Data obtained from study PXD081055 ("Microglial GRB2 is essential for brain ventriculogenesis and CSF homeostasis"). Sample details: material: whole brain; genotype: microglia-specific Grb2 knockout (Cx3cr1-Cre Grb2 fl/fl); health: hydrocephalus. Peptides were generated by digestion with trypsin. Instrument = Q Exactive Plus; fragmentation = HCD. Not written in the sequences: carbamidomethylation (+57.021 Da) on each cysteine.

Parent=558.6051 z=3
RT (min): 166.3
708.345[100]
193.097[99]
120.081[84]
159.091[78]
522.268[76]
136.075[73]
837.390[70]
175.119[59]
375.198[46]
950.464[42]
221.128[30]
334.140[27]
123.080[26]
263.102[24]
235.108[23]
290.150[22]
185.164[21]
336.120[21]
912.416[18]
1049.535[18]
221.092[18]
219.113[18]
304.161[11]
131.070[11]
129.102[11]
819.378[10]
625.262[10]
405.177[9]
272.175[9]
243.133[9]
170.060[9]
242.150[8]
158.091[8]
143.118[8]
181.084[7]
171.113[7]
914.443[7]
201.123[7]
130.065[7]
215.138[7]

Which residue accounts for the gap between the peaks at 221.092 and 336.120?
Peak-to-peak difference 115.028; matches aspartate (D), residue mass 115.027.

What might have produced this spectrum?
1. GYDFAAVLEWFAER: 99%

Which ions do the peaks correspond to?
- 120.081: immonium F
- 136.075: immonium Y
- 143.118: internal-AV-28
- 158.091: y1-17
- 159.091: immonium W
- 171.113: internal-AV
- 175.119: y1
- 193.097: a2
- 215.138: internal-LE-28
- 219.113: internal-FA
- 221.092: b2
- 235.108: internal-DF-28
- 242.150: internal-AAV
- 243.133: internal-LE
- 263.102: internal-DF
- 290.150: internal-FAA
- 304.161: y2
- 334.140: internal-DFA
- 336.120: b3
- 375.198: y3
- 405.177: internal-DFAA
- 522.268: y4
- 625.262: b6
- 708.345: y5
- 819.378: y6-18
- 837.390: y6
- 950.464: y7
- 1049.535: y8